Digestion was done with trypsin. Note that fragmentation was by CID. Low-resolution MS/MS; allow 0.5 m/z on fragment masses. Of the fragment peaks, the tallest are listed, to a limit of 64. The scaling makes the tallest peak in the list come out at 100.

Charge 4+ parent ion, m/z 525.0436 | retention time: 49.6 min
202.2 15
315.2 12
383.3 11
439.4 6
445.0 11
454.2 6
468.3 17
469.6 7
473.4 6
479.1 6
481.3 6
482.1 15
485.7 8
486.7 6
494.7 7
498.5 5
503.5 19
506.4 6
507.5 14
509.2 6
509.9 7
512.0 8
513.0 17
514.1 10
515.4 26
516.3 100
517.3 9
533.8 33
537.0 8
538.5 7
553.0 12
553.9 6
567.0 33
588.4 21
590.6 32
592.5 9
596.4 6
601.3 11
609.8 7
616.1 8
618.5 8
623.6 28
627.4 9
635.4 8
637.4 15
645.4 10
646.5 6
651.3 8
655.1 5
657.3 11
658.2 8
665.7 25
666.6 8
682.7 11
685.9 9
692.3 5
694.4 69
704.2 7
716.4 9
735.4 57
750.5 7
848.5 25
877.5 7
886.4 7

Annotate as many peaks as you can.
  516.3 y5
  645.4 y6
  716.4 y7
  537.0 y10^2+
  601.3 y11^2+
  665.7 y12^2+
  533.8 y15^3+
  567.0 y16^3+
  590.6 y17^3+
  623.6 y18^3+
  315.2 y3-NH3
  383.3 b4-NH3
  481.3 b5-H2O
  637.4 b7-H2O
  750.5 b8-H2O
  618.5 b12-H2O^2+
  202.2 a2
  651.3 b19^3+ or y19-H2O^3+
  517.3 y5 isotope

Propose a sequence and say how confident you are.
QTVAVGVIKEVEKAEPSQGK (0.99)

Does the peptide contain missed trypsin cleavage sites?
Missed sites: 2, after K9 and K13.

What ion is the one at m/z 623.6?
That peak, m/z 623.6, is y18^3+: the last 18 residues (VAVGVIKEVEKAEPSQGK), charge 3+.